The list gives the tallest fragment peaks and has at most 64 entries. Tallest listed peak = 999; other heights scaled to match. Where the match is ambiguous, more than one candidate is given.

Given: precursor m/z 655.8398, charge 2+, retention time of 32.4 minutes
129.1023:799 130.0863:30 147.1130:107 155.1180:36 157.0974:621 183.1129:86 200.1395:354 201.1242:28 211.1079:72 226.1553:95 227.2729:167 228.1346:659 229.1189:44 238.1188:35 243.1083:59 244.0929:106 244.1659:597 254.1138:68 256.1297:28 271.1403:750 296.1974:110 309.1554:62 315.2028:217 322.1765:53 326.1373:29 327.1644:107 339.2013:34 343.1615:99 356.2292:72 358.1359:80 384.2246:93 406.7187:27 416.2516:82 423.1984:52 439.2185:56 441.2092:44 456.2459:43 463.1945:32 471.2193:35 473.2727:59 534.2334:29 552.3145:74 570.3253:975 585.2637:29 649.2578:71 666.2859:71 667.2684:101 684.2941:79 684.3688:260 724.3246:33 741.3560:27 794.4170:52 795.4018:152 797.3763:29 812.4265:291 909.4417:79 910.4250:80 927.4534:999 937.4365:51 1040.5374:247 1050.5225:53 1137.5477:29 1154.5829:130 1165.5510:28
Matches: {"[Carbamyl]-LNIDQNPGTAPK": "medium"}
Fragment matches: 129.1023 a1 | 130.0863 y1-NH3 | 147.1130 y1 | 157.0974 b1 | 200.1395 internal NI-CO | 201.1242 internal ID-CO | 226.1553 y2-H2O | 228.1346 internal NI | 229.1189 internal ID | 238.1188 internal PGT-H2O | 243.1083 internal QN | 244.0929 internal DQ | 244.1659 y2 | 254.1138 b2-NH3 | 256.1297 internal PGT | 271.1403 b2 | 315.2028 y3 | 327.1644 internal PGTA | 343.1615 internal NID | 356.2292 a3 | 358.1359 internal DQN | 384.2246 b3 | 406.7187 y8^2+ | 416.2516 y4 | 456.2459 y5-NH3 | 471.2193 internal NIDQ | 473.2727 y5 | 552.3145 y6-H2O | 570.3253 y6 | 684.3688 y7 | 724.3246 b6-NH3 | 741.3560 b6 | 794.4170 y8-H2O | 795.4018 y8-NH3 | 812.4265 y8 | 909.4417 y9-H2O | 910.4250 y9-NH3 | 927.4534 y9 | 1040.5374 y10 | 1137.5477 y11-NH3 | 1154.5829 y11

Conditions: Protein cleavage by trypsin. Fragmented by HCD.